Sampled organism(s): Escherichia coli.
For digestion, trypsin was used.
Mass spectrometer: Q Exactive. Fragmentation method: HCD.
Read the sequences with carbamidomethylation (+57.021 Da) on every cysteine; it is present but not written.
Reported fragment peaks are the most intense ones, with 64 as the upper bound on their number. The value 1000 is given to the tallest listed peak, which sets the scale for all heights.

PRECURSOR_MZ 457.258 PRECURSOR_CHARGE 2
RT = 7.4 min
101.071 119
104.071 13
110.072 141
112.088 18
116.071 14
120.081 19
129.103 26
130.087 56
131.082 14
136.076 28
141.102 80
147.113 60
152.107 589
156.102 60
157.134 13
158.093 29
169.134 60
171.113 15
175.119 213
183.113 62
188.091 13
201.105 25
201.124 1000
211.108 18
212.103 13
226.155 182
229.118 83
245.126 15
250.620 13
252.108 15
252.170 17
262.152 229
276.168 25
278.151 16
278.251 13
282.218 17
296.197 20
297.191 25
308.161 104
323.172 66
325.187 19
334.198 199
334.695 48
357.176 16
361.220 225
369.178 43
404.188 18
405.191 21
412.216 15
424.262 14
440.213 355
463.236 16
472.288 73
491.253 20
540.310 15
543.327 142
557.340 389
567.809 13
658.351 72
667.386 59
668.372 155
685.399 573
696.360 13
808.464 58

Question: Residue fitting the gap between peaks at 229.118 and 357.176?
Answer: Measured gap 128.058 versus residue mass 128.059: a match to glutamine (Q).

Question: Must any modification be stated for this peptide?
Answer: Yes, it carries crotonylation on K4.

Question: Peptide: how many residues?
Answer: Residue count: 7.

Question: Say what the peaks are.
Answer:
a(2) 201.124
y(5) 685.399
y(4) 557.340
y(2) 262.152
y(3) 361.220
y(1) 175.119
y(5)-H2O(2+) 334.198
y(5)-NH3 668.372
imm Q 101.071
b(2) 229.118
y(5)-H2O 667.386
y(1)-NH3 158.093
QK(cr)-CO internal 297.191
K(cr)V internal 296.197
QK(cr) internal 325.187
b(2)-H2O 211.108
imm R-NH3 112.088
b(3) 357.176
y(2)-NH3 245.126
y(4)-NH3 540.310

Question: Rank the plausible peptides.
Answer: {"DIQK(cr)VSR": "firm, 99%"}